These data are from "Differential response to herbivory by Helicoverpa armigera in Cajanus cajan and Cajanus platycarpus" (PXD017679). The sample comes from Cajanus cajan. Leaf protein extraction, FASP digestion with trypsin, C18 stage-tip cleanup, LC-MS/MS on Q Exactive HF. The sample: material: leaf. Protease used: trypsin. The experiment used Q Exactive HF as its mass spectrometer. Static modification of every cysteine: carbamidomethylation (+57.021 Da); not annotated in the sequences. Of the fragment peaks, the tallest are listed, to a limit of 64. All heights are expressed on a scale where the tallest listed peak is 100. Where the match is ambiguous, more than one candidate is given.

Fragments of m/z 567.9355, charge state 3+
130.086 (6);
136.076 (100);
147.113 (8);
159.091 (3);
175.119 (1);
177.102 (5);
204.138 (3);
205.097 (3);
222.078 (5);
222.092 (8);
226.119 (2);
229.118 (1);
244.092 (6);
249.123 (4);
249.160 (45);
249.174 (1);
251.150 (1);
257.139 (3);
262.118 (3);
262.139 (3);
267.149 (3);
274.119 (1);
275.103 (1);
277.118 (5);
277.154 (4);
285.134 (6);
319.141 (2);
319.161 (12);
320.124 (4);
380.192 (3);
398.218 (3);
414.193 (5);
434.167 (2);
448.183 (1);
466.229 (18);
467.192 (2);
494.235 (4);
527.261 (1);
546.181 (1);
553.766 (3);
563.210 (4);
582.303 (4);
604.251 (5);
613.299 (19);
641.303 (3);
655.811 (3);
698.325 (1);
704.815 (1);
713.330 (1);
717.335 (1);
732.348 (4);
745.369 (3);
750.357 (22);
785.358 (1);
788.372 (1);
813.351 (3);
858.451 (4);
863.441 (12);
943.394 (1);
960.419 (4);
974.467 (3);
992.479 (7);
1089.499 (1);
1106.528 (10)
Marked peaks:
147.113  y1 +K
262.139  y2 +D
319.161  y3 +G
466.229  y4 +F
613.299  y5 +F
750.357  y6 +H
863.441  y7 +I
992.479  y8 +E
1106.528  y9 +N
553.766  y9^2
655.811  y11^2 +GF
713.330  y12^2 +D
277.154  b2 +YL
1089.499  b9
130.086  y1-17
732.348  y6-18
974.467  y8-18
704.815  y12-17^2
249.160  a2
177.102  int. GF-28
205.097  int. GF
229.118  int. LD
244.092  int. NE
251.150  int. IH
257.139  int. HF-28
262.118  int. FN
285.134  int. HF
319.141  int. GFN
320.124  int. DGF
380.192  int. EIH
398.218  int. IHF
434.167  int. DGFN
448.183  int. GFNE
467.192  int. FFGD
494.235  int. NEIH
527.261  int. EIHF
136.076  imm Y
Possible identities:
#1 YLDGFNEIHFFGDK	secure, 99%
Elemental formula: C81H108N18O23; Share of listed intensity explained: 81%; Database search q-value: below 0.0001; Measured neutral mass: 1700.785 Da